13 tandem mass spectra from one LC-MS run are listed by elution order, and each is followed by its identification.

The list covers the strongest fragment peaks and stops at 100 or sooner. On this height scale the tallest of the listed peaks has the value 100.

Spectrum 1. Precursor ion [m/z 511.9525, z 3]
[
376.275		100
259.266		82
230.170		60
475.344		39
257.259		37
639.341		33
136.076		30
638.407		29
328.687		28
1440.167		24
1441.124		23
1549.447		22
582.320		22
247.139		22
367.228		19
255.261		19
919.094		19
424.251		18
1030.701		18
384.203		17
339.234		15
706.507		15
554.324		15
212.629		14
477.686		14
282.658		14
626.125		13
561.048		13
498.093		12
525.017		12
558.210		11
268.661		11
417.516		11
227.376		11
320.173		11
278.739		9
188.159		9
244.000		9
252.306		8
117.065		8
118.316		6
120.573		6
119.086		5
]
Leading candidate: (tmt)-HGSAGQEYVK(tmt)
Match probability: 99%
Formula: C62[13C]8H110N16[15N]2O20
Intensity explained: 50%
Backbone bonds with an ion: 8 of 9
Matched peaks: 376.28 y1 +K(tmt); 475.34 y2 +V; 638.41 y3 +Y; 367.23 b1 +(tmt)-H; 424.25 b2 +G; 212.63 b2^2; 582.32 b4 +SA; 639.34 b5 +G; 320.17 b5^2; 384.20 b6^2 +Q; 247.14 b3-H2O^2; 282.66 b4-H2O^2; 339.23 a1; 554.32 a4; 136.08 imm. Y; 230.17 whole tag

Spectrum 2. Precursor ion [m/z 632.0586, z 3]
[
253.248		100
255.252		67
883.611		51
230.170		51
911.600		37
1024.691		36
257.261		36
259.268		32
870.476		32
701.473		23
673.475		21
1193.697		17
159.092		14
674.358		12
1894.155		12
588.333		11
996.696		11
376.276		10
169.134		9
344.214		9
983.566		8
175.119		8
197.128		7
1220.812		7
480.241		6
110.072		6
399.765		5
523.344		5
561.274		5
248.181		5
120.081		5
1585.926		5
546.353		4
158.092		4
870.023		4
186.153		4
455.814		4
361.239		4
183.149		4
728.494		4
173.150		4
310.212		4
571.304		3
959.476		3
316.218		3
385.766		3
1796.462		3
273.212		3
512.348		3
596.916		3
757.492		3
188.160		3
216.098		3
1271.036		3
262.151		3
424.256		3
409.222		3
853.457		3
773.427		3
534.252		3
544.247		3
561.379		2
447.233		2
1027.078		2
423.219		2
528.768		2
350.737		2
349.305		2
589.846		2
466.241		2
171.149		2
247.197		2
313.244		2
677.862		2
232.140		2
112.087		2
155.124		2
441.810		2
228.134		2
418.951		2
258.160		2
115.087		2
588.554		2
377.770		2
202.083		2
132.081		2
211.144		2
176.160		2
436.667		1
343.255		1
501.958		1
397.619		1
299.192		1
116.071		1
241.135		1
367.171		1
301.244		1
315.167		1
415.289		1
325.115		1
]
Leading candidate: (tmt)-NK(tmt)PILPVLNSQGR
Match probability: 99%
Formula: C79[13C]8H150N22[15N]2O22
Intensity explained: 46%
Backbone bonds with an ion: 11 of 12
Matched peaks: 175.12 y1 +R; 232.14 y2 +G; 447.23 y4 +SQ; 561.27 y5 +N; 674.36 y6 +L; 773.43 y7 +V; 870.48 y8 +P; 983.57 y9 +L; 1193.70 y11 +PI; 344.21 b1 +(tmt)-N; 701.47 b2 +K(tmt); 399.77 b3^2 +P; 911.60 b4 +I; 1024.69 b5 +L; 561.38 b6^2 +P; 1220.81 b7 +V; 158.09 y1-NH3; 544.25 y5-NH3; 853.46 y8-NH3; 316.22 a1; 673.48 a2; 883.61 a4; 996.70 a5; 1894.16 prec; 310.21 int LPV; 315.17 int LNS; 424.26 int PVLN; 112.09 imm. R-NH3; 230.17 whole tag

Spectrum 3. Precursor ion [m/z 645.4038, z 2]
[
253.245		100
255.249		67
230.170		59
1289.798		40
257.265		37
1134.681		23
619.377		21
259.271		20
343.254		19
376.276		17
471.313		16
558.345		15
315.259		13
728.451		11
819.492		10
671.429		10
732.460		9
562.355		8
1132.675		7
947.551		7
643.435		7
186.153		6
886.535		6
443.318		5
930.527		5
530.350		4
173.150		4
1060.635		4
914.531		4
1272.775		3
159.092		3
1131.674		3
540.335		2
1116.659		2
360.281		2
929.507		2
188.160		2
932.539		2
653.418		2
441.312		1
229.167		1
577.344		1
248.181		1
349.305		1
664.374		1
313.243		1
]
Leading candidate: (tmt)-LQSLGWK(tmt)
Match probability: 99%
Formula: C55[13C]8H102N12[15N]2O14
Intensity explained: 50%
Backbone bonds with an ion: 6 of 6
Matched peaks: 376.28 y1 +K(tmt); 562.36 y2 +W; 619.38 y3 +G; 732.46 y4 +L; 819.49 y5 +S; 947.55 y6 +Q; 343.25 b1 +(tmt)-L; 471.31 b2 +Q; 558.35 b3 +S; 671.43 b4 +L; 728.45 b5 +G; 914.53 b6 +W; 930.53 y6-NH3; 540.34 b3-H2O; 653.42 b4-H2O; 315.26 a1; 443.32 a2; 530.35 a3; 643.44 a4; 886.54 a6; 1289.80 prec; 159.09 imm. W; 230.17 whole tag

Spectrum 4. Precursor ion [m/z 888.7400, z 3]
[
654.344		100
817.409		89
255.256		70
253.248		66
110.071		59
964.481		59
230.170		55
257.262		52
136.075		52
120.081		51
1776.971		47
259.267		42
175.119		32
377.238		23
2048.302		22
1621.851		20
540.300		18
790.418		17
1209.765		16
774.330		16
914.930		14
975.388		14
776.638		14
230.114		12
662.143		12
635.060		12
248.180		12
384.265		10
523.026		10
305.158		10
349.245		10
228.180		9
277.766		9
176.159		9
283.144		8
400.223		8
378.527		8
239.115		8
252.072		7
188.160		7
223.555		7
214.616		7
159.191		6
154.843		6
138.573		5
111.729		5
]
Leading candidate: [+229.1629]-FYNYFLTQLHEM[+15.9949]QNHC[+45.9877]ER
Match probability: 90%
Matched peaks: 175.12 y1 +R; 377.24 b1 +[+229.1629]-F; 540.30 b2 +Y; 654.34 b3 +N; 817.41 b4 +Y; 964.48 b5 +F; 349.25 a1; 230.11 int TQ; 110.07 imm. H; 120.08 imm. F; 136.08 imm. Y; 230.17 whole tag

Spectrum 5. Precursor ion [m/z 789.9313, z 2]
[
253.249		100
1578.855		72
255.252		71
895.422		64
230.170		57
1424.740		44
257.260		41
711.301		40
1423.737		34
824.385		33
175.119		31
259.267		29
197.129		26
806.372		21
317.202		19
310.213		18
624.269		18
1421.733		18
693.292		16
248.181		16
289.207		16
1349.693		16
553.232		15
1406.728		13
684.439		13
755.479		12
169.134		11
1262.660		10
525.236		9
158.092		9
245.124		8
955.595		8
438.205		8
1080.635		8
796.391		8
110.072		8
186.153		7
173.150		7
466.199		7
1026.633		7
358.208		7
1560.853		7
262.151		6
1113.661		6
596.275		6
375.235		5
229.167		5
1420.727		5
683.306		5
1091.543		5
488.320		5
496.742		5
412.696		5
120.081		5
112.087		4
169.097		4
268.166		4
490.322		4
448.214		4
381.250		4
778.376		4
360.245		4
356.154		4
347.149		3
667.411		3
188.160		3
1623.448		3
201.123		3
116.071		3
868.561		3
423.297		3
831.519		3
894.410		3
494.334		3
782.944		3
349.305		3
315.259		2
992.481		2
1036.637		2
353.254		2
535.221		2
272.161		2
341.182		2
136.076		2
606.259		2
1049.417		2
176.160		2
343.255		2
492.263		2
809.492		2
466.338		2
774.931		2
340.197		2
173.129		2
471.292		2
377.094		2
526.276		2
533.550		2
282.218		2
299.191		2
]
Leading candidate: [+229.1629]-SC[+45.9877]SASLAPVILSR
Match probability: 90%
Matched peaks: 175.12 y1 +R; 262.15 y2 +S; 375.24 y3 +L; 488.32 y4 +I; 684.44 y6 +PV; 755.48 y7 +A; 868.56 y8 +L; 955.60 y9 +S; 1026.63 y10 +A; 1113.66 y11 +S; 1262.66 y12 +C[+45.9877]; 317.20 b1 +[+229.1629]-S; 466.20 b2 +C[+45.9877]; 553.23 b3 +S; 624.27 b4 +A; 711.30 b5 +S; 824.39 b6 +L; 895.42 b7 +A; 992.48 b8 +P; 1091.54 b9 +V; 158.09 y1-NH3; 245.12 y2-NH3; 358.21 y3-NH3; 471.29 y4-NH3; 667.41 y6-NH3; 535.22 b3-H2O; 606.26 b4-H2O; 693.29 b5-H2O; 806.37 b6-H2O; 289.21 a1; 438.21 a2; 525.24 a3; 596.28 a4; 683.31 a5; 796.39 a6; 1578.86 prec; 268.17 int APV; 272.16 int ASL; 310.21 int PVI; 381.25 int LAPV; 423.30 int PVIL; 112.09 imm. R-NH3; 230.17 whole tag

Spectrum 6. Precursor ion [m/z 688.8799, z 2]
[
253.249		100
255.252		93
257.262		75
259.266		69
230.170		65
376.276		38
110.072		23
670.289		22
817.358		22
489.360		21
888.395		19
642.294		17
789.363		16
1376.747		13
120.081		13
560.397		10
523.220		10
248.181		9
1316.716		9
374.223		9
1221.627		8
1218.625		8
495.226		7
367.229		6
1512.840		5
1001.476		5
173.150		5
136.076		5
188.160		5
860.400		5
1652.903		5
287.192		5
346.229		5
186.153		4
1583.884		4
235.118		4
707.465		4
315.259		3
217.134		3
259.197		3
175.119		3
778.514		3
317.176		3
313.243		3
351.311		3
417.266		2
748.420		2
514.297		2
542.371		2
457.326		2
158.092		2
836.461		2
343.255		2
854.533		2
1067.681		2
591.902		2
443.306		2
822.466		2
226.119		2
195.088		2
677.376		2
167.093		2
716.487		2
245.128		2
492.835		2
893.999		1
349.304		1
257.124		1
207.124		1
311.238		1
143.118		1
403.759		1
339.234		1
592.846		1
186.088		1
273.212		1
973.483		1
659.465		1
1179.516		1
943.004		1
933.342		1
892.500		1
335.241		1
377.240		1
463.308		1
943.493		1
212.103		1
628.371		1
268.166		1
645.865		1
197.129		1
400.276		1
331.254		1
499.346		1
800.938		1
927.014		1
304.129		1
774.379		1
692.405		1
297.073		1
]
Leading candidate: [+229.1629]-GSC[+45.9877]FFALK[+229.1629]
Match probability: 90%
Matched peaks: 376.28 y1 +K[+229.1629]; 489.36 y2 +L; 560.40 y3 +A; 707.47 y4 +F; 854.53 y5 +F; 287.19 b1 +[+229.1629]-G; 374.22 b2 +S; 523.22 b3 +C[+45.9877]; 670.29 b4 +F; 817.36 b5 +F; 888.40 b6 +A; 1001.48 b7 +L; 259.20 a1; 346.23 a2; 495.23 a3; 642.29 a4; 789.36 a5; 860.40 a6; 973.48 a7; 1376.75 prec; 120.08 imm. F; 230.17 whole tag

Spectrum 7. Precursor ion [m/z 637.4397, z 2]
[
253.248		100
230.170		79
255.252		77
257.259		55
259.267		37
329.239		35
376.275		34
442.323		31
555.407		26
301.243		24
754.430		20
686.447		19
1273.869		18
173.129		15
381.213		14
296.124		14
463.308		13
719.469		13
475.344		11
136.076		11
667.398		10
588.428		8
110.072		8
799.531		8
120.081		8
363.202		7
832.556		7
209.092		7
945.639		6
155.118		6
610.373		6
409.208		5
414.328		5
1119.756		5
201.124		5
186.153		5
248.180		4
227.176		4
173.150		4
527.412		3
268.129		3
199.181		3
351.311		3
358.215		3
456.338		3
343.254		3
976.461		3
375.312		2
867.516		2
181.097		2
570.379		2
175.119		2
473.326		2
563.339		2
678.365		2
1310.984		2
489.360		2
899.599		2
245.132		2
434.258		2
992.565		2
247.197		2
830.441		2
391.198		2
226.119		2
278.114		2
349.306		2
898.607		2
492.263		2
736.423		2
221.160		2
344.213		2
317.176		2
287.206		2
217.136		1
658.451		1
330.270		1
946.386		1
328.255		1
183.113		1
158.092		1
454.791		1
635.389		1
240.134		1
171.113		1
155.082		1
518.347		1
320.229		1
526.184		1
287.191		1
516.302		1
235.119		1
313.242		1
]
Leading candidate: (tmt)-VIIMLVK(tmt)
Match probability: 98%
Formula: C55[13C]8H114N10[15N]2O12S
Intensity explained: 39%
Backbone bonds with an ion: 6 of 6
Matched peaks: 376.28 y1 +K(tmt); 475.34 y2 +V; 588.43 y3 +L; 719.47 y4 +M; 832.56 y5 +I; 945.64 y6 +I; 473.33 y6^2; 329.24 b1 +(tmt)-V; 442.32 b2 +I; 555.41 b3 +I; 686.45 b4 +M; 799.53 b5 +L; 898.61 b6 +V; 301.24 a1; 414.33 a2; 527.41 a3; 658.45 a4; 1273.87 prec; 358.22 int IIM; 230.17 whole tag

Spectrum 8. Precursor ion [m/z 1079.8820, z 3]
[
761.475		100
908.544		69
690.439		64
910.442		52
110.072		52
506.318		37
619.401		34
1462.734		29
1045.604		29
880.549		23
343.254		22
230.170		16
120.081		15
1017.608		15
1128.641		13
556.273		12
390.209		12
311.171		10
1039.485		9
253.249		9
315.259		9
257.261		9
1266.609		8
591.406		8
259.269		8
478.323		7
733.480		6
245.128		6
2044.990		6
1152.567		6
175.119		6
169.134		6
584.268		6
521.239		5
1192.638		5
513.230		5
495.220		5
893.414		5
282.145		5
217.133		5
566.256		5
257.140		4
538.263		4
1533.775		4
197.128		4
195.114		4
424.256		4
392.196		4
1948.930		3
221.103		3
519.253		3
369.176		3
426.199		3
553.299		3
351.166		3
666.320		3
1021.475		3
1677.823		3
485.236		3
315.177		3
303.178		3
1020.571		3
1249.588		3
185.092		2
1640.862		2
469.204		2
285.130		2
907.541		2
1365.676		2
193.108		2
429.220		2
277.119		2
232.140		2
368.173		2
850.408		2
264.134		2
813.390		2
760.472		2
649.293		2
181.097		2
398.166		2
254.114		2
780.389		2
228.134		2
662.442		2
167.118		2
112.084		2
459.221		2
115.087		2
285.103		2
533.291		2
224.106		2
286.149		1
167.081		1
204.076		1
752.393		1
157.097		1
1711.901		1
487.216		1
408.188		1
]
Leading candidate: (tmt)-LYIAAFHM(ox)PPSSGSAPVNLEPFFESAGR
Match probability: 99%
Formula: C146[13C]4H222N35[15N]O42S
Intensity explained: 87%
Backbone bonds with an ion: 24 of 27
Matched peaks: 175.12 y1 +R; 232.14 y2 +G; 303.18 y3 +A; 390.21 y4 +S; 519.25 y5 +E; 666.32 y6 +F; 813.39 y7 +F; 910.44 y8 +P; 1039.49 y9 +E; 1152.57 y10 +L; 1266.61 y11 +N; 1365.68 y12 +V; 1462.73 y13 +P; 1533.78 y14 +A; 1677.82 y16 +GS; 1948.93 y19 +PSS; 343.25 b1 +(tmt)-L; 506.32 b2 +Y; 619.40 b3 +I; 690.44 b4 +A; 761.48 b5 +A; 908.54 b6 +F; 1045.60 b7 +H; 1192.64 b8 +M(ox); 286.15 y3-NH3; 649.29 y6-NH3; 893.41 y8-NH3; 1021.48 y9-H2O; 1249.59 y11-NH3; 1128.64 b8-CH4SO; 1640.86 b14-CH4SO; 1711.90 b15-CH4SO; 315.26 a1; 478.32 a2; 591.41 a3; 662.44 a4; 733.48 a5; 880.55 a6; 1017.61 a7; 157.10 int PS-CO; 167.08 int PS-H2O; 167.12 int PP-CO; 169.13 int PV-CO; 185.09 int PS; 195.11 int PP; 197.13 int PV; 217.13 int PF-CO; 228.13 int NL; 245.13 int PF; 264.13 int PPS-H2O; 277.12 int FE; 282.15 int PPS; 285.10 int HM(ox); 311.17 int PVN; 369.18 int PPSS; 392.20 int PFF; 424.26 int PVNL; 426.20 int PPSSG; 487.22 int PSSGSA; 513.23 int PPSSGS; 521.24 int EPFF; 553.30 int PVNLE; 110.07 imm. H; 120.08 imm. F; 230.17 whole tag

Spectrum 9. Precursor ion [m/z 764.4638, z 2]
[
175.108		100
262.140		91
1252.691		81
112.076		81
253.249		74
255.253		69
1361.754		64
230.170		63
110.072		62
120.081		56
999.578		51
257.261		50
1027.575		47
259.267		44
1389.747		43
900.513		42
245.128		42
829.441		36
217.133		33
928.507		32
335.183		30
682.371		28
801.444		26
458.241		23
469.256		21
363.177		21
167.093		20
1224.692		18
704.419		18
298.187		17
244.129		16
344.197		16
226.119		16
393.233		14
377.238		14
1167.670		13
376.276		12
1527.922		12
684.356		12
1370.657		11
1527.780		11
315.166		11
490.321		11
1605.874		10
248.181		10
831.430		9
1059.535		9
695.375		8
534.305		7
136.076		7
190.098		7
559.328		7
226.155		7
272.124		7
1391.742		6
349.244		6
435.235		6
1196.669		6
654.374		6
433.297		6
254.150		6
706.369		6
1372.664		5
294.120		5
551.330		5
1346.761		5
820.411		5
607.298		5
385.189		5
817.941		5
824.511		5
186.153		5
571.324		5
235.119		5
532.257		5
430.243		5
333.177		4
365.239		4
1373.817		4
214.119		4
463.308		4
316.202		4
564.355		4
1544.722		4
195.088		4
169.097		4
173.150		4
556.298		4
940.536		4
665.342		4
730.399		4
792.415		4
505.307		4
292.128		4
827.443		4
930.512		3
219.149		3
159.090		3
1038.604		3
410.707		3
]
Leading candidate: (tmt)-FLVDIFTSK(tmt)
Match probability: 90%
Formula: C68[13C]8H120N12[15N]2O18
Intensity explained: 11%
Backbone bonds with an ion: 6 of 8
Matched peaks: 376.28 y1 +K(tmt); 463.31 y2 +S; 564.36 y3 +T; 824.51 y5 +IF; 1038.60 y7 +VD; 377.24 b1 +(tmt)-F; 490.32 b2 +L; 704.42 b4 +VD; 349.24 a1; 1527.92 prec; 120.08 imm. F; 230.17 whole tag

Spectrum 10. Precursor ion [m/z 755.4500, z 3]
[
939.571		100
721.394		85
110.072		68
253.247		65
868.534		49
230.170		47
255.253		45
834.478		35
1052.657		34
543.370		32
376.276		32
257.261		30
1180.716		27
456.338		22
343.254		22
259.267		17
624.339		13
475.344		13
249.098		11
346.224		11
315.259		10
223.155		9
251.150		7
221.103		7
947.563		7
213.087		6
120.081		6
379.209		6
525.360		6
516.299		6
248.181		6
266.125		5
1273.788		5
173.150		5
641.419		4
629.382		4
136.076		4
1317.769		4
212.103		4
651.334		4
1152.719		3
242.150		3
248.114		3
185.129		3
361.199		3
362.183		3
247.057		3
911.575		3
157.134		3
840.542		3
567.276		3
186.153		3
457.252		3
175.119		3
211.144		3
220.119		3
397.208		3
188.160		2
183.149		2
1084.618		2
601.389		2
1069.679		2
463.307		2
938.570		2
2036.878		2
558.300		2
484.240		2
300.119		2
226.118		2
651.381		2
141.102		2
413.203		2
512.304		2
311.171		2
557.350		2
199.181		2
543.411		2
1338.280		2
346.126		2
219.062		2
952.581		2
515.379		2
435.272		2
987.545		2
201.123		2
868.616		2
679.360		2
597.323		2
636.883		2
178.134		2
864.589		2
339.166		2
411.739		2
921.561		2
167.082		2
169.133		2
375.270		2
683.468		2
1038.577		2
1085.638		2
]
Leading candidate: [+229.1629]-ILSPDLAIQHILPC[+45.9877]VK[+229.1629]
Match probability: 90%
Matched peaks: 376.28 y1 +K[+229.1629]; 475.34 y2 +V; 624.34 y3 +C[+45.9877]; 721.39 y4 +P; 361.20 y4^2; 834.48 y5 +L; 947.56 y6 +I; 1084.62 y7 +H; 343.25 b1 +[+229.1629]-I; 456.34 b2 +L; 543.37 b3 +S; 868.53 b6 +PDL; 939.57 b7 +A; 1052.66 b8 +I; 1180.72 b9 +Q; 1317.77 b10 +H; 525.36 b3-H2O; 921.56 b7-H2O; 315.26 a1; 515.38 a3; 840.54 a6; 911.58 a7; 1152.72 a9; 157.13 int LA-CO; 183.15 int LP-CO; 185.13 int LA; 201.12 int LS; 211.14 int LP; 213.09 int PD; 219.06 int PC[+45.9877]-CO; 223.16 int HI-CO; 242.15 int IQ; 247.06 int PC[+45.9877]; 251.15 int HI; 266.13 int QH; 300.12 int SPD; 346.13 int PC[+45.9877]V; 379.21 int IQH; 397.21 int PDLA; 413.20 int LSPD; 110.07 imm. H; 230.17 whole tag

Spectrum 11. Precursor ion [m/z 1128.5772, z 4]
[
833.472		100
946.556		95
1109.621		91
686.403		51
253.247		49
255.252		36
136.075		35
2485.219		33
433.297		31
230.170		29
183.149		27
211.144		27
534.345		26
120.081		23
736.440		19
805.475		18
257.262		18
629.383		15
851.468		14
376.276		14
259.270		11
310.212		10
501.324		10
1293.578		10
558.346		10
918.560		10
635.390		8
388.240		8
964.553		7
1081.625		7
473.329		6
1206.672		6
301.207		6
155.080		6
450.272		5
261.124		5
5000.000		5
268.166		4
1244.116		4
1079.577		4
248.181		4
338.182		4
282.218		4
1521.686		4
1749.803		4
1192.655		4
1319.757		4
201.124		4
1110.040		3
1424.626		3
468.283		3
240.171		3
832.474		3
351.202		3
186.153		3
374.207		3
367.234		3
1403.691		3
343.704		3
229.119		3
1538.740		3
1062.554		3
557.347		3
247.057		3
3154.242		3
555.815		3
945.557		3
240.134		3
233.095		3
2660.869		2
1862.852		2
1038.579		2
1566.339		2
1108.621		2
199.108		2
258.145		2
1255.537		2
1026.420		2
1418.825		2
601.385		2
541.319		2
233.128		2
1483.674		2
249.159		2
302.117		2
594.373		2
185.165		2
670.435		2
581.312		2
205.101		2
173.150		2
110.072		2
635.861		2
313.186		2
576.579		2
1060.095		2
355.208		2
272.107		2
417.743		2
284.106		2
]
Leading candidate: [+229.1629]-ASIGAGFIYPLVGTMSTMPGLPTRPC[+45.9877]FYDIDIDTTTGK[+229.1629]
Match probability: 90%
Matched peaks: 376.28 y1 +K[+229.1629]; 433.30 y2 +G; 534.35 y3 +T; 635.39 y4 +T; 736.44 y5 +T; 851.47 y6 +D; 964.55 y7 +I; 1079.58 y8 +D; 1192.66 y9 +I; 2485.22 y20; 301.21 b1 +[+229.1629]-A; 388.24 b2 +S; 501.32 b3 +I; 558.35 b4 +G; 629.38 b5 +A; 686.40 b6 +G; 833.47 b7 +F; 946.56 b8 +I; 1109.62 b9 +Y; 1206.67 b10 +P; 1319.76 b11 +L; 1418.83 b12 +V; 1062.55 y8-NH3; 1749.80 y13-NH3; 473.33 a3; 601.39 a5; 805.48 a7; 918.56 a8; 1081.63 a9; 155.08 int PG; 183.15 int PL-CO; 199.11 int PT; 201.12 int SI; 205.10 int TM-CO; 211.14 int PL; 229.12 int DI; 233.10 int TM; 233.13 int YP-CO; 240.13 int SIG-H2O; 247.06 int PC[+45.9877]; 258.15 int SIG; 261.12 int YP; 268.17 int PGL; 310.21 int PLV; 355.21 int PTR; 367.23 int PLVG; 374.21 int IYP; 468.28 int PLVGT; 120.08 imm. F; 136.08 imm. Y; 230.17 whole tag

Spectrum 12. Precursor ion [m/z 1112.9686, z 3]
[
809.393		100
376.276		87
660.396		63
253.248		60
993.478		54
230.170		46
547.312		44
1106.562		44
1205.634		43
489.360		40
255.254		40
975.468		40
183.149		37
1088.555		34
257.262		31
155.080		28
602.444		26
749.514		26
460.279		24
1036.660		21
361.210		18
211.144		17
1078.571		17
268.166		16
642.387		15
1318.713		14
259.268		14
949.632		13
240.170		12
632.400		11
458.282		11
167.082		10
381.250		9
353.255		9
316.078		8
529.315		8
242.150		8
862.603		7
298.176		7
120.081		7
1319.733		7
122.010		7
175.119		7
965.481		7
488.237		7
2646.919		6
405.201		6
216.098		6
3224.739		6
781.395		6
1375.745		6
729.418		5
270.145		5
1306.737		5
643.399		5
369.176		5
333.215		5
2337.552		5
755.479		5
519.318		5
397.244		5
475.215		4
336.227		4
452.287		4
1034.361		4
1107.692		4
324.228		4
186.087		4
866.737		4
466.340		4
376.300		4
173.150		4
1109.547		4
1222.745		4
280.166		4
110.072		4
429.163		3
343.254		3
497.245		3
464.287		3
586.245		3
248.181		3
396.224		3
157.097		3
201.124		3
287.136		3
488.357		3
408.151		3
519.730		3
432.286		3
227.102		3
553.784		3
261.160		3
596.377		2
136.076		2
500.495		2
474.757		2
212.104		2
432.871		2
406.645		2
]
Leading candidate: [+229.1629]-MVSIC[+45.9877]PSLVLGPILQSTTNASSLFLIK[+229.1629]
Match probability: 90%
Matched peaks: 376.28 y1 +K[+229.1629]; 489.36 y2 +I; 602.44 y3 +L; 749.51 y4 +F; 862.60 y5 +L; 949.63 y6 +S; 1036.66 y7 +S; 1107.69 y8 +A; 361.21 b1 +[+229.1629]-M; 460.28 b2 +V; 547.31 b3 +S; 660.40 b4 +I; 809.39 b5 +C[+45.9877]; 993.48 b7 +PS; 1106.56 b8 +L; 1205.63 b9 +V; 1318.71 b10 +L; 1375.75 b11 +G; 642.39 b4-H2O; 975.47 b7-H2O; 1088.56 b8-H2O; 333.22 a1; 432.29 a2; 519.32 a3; 632.40 a4; 781.40 a5; 965.48 a7; 1078.57 a8; 155.08 int GP; 183.15 int PI-CO; 186.09 int NA; 201.12 int SI; 211.14 int PI; 216.10 int QS; 242.15 int LQ; 261.16 int LF; 268.17 int LGP; 280.17 int PSL-H2O; 287.14 int TNA; 298.18 int PSL; 324.23 int PIL; 381.25 int LGPI; 397.24 int PSLV; 452.29 int PILQ; 120.08 imm. F; 230.17 whole tag

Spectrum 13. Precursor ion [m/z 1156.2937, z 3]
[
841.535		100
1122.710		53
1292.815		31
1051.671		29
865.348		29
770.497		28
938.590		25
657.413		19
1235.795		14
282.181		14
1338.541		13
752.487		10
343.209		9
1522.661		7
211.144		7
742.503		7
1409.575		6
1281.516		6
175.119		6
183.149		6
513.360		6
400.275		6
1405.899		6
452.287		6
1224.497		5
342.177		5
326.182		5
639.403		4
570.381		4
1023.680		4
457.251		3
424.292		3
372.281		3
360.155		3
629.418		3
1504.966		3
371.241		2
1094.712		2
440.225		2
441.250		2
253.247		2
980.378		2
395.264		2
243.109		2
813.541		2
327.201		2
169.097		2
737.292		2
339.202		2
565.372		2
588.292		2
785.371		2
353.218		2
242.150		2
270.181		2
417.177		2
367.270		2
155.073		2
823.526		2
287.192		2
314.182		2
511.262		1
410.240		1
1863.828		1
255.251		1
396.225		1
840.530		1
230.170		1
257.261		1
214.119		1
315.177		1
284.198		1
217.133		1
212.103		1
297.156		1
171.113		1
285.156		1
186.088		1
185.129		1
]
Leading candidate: [+229.1629]-GIIGSIAPLAIGLVVGANVLAGGPFDGAC[+45.9877]MNPAR
Match probability: 90%
Matched peaks: 175.12 y1 +R; 343.21 y3 +PA; 457.25 y4 +N; 588.29 y5 +M; 737.29 y6 +C[+45.9877]; 865.35 y8 +GA; 980.38 y9 +D; 1224.50 y11 +PF; 1281.52 y12 +G; 1338.54 y13 +G; 1409.58 y14 +A; 1522.66 y15 +L; 1863.83 y19; 287.19 b1 +[+229.1629]-G; 400.28 b2 +I; 513.36 b3 +I; 570.38 b4 +G; 657.41 b5 +S; 770.50 b6 +I; 841.54 b7 +A; 938.59 b8 +P; 1051.67 b9 +L; 1122.71 b10 +A; 1235.80 b11 +I; 1292.82 b12 +G; 1405.90 b13 +L; 1504.97 b14 +V; 326.18 y3-NH3; 440.23 y4-NH3; 639.40 b5-H2O; 752.49 b6-H2O; 823.53 b7-H2O; 372.28 a2; 629.42 a5; 742.50 a6; 813.54 a7; 1023.68 a9; 1094.71 a10; 169.10 int AP; 171.11 int IG; 183.15 int PL-CO; 185.13 int IA; 186.09 int AN; 211.14 int PL; 212.10 int NP; 214.12 int NV; 242.15 int AIG; 243.11 int GAN; 270.18 int GLV; 282.18 int IAP; 284.20 int IIG; 285.16 int ANV; 327.20 int NVL; 342.18 int VGAN; 353.22 int APLA; 360.16 int PFD; 395.26 int IAPL; 417.18 int GPFD; 452.29 int PLAIG; 565.37 int PLAIGL; 230.17 whole tag

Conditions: The sample under study is from Lathyrus oleraceus subsp. oleraceus. Recorded for this sample: material: seed protein isolate. Proteins were proteolysed with trypsin. The mass spectrometer was Q Exactive.